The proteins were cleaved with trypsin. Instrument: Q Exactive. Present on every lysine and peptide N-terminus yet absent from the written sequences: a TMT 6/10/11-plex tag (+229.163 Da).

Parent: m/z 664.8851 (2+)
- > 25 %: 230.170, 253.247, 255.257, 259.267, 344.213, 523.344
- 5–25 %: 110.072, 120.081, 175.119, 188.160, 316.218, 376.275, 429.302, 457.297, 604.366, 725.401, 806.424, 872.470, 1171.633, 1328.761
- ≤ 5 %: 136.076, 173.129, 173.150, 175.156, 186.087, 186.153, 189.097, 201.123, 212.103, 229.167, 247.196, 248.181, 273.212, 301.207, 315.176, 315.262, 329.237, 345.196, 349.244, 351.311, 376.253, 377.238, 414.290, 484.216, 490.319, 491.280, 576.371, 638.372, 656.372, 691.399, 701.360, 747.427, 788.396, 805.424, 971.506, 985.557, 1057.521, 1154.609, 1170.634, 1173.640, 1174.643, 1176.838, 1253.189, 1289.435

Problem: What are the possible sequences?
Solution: NLYAN[Deamidated]FK
Match probability: 98%
Could also be: none found

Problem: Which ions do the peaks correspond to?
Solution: 230.170: tag ion, 344.213: b1+, 523.344: y2+, 376.275: y1+, 806.424: b5+, 1328.761: prec+, 429.302: a2+, 457.297: b2+, 316.218: a1+, 872.470: y5+, 120.081: F immonium, 136.076: Y immonium, 691.399: b4+, 985.557: y6+, 638.372: y3+, 656.372: prec-NH3++

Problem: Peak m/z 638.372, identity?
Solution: m/z 638.372 is identified as y3+, representing the last 3 residues (NFK), charge 1+.

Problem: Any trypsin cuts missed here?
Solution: Zero.